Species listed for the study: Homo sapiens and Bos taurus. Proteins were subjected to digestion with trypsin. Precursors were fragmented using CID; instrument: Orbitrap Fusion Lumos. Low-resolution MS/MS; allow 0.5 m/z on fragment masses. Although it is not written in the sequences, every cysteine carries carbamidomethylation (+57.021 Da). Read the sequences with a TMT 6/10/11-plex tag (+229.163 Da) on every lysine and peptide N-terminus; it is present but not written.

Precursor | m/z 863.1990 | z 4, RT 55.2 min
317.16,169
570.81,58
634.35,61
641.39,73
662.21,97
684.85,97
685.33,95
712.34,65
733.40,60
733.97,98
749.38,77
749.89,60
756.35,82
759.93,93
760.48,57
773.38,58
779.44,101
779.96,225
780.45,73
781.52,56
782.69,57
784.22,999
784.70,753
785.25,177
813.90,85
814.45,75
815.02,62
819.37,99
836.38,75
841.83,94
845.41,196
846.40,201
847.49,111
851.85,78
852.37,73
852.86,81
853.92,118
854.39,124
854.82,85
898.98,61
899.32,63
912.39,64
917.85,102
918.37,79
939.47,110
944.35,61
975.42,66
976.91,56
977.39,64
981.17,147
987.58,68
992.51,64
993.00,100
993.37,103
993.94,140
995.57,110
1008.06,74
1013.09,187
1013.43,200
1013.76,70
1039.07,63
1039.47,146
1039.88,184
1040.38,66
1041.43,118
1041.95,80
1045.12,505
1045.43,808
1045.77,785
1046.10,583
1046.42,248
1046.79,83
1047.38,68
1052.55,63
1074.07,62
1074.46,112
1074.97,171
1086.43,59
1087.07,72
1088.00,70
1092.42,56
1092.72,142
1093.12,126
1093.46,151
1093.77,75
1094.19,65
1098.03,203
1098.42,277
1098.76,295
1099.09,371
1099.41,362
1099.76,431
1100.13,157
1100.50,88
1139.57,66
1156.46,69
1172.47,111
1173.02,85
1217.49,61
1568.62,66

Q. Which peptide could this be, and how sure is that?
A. {"SPPSTGSTYGSSQKEESAASGGAAYTKR": "confident, 99%"}

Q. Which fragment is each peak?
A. 317.16 -> b_1 | 641.39 -> y_11++ | 662.21 -> y_15+++ | 684.85 -> y_12++ | 733.97 -> y_17+++ or b_13++ | 749.38 -> y_13++ | 756.35 -> b_6 | 779.44 -> y_4-NH3 | 813.90 -> y_14++ | 944.35 -> b_8 | 976.91 -> b_15++ | 993.00 -> y_15++ | 995.57 -> y_7 | 1013.09 -> y_26+++ | 1041.43 -> b_16++ | 1045.43 -> y_27+++ | 1052.55 -> y_8 | 1092.72 -> b_27+++ | 1099.76 -> y_17++ | 1139.57 -> y_9 | 1172.47 -> y_19++

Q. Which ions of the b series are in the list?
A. b1, b6, b8, b15, b16 and b27.